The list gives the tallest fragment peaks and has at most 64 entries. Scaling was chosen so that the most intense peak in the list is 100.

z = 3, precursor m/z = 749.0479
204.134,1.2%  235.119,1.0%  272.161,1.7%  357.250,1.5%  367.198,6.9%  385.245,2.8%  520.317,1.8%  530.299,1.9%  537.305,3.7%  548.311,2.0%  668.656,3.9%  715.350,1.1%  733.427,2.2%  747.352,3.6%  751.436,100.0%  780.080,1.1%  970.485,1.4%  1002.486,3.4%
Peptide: IKPHQGQHIGEM(+15.99)SFLQHNK - low
Measured neutral mass: 2244.122 Da
Ions assigned: 1002.486 y17++, 668.656 y17+++, 970.485 y17-CH4SO++

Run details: Species sampled: Homo sapiens. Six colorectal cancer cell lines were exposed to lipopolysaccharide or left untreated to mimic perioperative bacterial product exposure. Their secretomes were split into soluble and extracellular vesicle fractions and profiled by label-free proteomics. The proteins underwent trypsin digestion. Precursors were fragmented using HCD; instrument: Q Exactive.